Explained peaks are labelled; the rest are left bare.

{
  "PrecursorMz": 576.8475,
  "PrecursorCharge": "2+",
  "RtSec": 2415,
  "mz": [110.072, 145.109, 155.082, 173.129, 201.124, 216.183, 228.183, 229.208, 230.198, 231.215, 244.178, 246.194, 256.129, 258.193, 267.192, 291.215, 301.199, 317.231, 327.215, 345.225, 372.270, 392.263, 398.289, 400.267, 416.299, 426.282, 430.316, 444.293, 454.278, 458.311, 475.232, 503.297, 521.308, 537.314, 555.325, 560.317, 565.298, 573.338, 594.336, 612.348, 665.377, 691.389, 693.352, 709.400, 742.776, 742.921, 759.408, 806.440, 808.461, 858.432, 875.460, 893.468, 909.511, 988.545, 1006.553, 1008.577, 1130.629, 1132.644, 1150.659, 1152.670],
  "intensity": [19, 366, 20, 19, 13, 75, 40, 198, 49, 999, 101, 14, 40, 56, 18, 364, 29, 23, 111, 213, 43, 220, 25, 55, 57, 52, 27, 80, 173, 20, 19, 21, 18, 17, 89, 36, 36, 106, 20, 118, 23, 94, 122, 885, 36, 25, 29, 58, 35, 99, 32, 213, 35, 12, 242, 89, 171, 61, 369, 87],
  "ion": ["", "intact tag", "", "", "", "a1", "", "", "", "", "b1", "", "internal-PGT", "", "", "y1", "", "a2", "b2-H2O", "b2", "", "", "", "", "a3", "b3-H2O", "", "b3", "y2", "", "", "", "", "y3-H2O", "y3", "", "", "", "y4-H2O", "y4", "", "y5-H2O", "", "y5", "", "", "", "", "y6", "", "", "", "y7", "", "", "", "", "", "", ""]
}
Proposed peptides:
- (itraq4)-VTVPGTYK(itraq4) (prob. 0.99)
Molecular formula: C48[13C]6H89N11[15N]2O14
Monoisotopic mass: 1151.6794 Da
Explained intensity: 44%
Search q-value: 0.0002
Protein match: p28_NEIGO Opacity protein V28 (NGK_0102, B4RPY8)
Location: 150-157
Species: Neisseria gonorrhoeae
Measured neutral mass: 1151.680 Da

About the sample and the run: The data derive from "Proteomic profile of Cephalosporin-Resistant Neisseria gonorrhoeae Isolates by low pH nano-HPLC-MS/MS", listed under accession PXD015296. The biological material was derived from Neisseria gonorrhoeae. Conditions of this sample: material: cells; medium: GC agar; time: 20 h growth; extract: whole-cell lysate, tryptic peptides; itraq channels: reference strain ATCC 49226 (114) and three cephalosporin-resistant clinical isolates (115, 116, 117). Enzyme used for proteolysis: trypsin. Spectra from Q Exactive.